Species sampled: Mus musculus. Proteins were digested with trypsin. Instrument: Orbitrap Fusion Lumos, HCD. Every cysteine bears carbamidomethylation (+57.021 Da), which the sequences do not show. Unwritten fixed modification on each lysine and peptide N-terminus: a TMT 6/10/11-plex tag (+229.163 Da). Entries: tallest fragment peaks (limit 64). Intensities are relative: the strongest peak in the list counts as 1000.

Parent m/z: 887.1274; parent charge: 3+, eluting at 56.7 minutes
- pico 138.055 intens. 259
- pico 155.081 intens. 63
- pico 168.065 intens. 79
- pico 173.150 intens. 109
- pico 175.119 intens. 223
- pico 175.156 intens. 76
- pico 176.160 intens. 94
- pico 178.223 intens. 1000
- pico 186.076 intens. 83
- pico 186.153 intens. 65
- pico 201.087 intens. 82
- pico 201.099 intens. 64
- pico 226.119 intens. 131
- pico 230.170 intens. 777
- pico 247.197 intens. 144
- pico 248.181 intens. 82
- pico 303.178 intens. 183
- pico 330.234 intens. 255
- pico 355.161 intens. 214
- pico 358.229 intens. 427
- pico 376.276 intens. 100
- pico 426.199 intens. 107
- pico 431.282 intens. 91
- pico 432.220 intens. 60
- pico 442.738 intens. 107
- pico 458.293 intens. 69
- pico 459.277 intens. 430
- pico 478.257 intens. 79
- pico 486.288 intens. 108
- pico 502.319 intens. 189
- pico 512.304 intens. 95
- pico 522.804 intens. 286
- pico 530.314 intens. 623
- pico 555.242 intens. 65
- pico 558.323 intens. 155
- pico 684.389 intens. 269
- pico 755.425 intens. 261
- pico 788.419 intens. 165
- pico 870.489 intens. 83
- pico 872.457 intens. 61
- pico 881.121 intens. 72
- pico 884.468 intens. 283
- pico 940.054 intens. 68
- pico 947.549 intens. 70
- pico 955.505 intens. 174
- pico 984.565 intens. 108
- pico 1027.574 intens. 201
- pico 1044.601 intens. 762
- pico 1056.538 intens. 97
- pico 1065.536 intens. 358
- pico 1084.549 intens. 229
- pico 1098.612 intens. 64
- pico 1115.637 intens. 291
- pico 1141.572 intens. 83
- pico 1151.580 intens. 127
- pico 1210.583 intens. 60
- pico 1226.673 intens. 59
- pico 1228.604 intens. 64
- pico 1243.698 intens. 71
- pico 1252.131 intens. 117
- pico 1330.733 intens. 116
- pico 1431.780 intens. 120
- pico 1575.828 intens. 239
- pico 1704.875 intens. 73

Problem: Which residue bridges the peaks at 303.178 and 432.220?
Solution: It works out to 129.042, which fits glutamate (E) (residue mass 129.043).

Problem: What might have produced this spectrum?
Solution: QTAPGAEAEGSTSQAPGKTEGAR (near certain)

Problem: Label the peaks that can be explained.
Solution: 155.081 -> internal PG, 175.119 -> y1, 201.087 -> internal AE, 226.119 -> internal APG, 230.170 -> intact tag, 303.178 -> y3, 330.234 -> a1, 355.161 -> internal PGAE, 358.229 -> b1, 426.199 -> internal PGAEA, 431.282 -> a2, 432.220 -> y4, 459.277 -> b2, 502.319 -> a3, 512.304 -> b3-H2O, 522.804 -> y8 2+, 530.314 -> b3, 555.242 -> internal PGAEAE, 558.323 -> y9 2+, 684.389 -> b5, 755.425 -> b6, 788.419 -> y14 2+, 881.121 -> precursor-H2O 3+, 884.468 -> b7, 947.549 -> y7, 955.505 -> b8, 1027.574 -> y8-NH3, 1044.601 -> y8, 1056.538 -> y20-H2O 2+, 1065.536 -> y20 2+, 1084.549 -> b9, 1098.612 -> y9-NH3, 1115.637 -> y9, 1141.572 -> b10, 1151.580 -> y22 2+, 1210.583 -> b11-H2O, 1226.673 -> y10-NH3, 1228.604 -> b11, 1243.698 -> y10, 1330.733 -> y11, 1431.780 -> y12, 1575.828 -> y14, 1704.875 -> y15